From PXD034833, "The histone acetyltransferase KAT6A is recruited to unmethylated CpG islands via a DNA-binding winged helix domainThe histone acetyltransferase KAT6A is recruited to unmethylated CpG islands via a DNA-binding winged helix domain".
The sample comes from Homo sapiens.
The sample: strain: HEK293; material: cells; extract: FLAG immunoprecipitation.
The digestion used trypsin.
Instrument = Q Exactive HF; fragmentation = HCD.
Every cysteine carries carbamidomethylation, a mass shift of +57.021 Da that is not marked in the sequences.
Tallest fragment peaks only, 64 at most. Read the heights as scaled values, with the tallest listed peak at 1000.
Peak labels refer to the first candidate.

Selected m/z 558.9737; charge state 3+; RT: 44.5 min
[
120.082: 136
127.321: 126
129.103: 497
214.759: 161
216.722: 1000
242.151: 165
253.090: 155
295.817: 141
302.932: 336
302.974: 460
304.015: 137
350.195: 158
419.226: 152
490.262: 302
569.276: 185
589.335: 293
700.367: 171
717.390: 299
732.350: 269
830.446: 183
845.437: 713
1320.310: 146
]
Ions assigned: 419.226: y4, 490.262: y5 +A, 589.335: y6 +V, 717.390: y7 +Q, 732.350: b8, 845.437: b9 +L, 129.103: y1-H2O, 700.367: y7-NH3, 350.195: y7-H2O^2+
Candidate: KPSSSTSGLIQVASNAK
Match confidence: probable, 90%
Other possibilities: none
PTMs: none | Molecular formula: C70H123N21O26 | Calculated monoisotopic mass: 1673.8948 Da | Precursor error: +2.7 ppm | Share of listed intensity explained: 46% | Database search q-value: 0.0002 | Order not shown by the fragments: K1-G8, S14-K17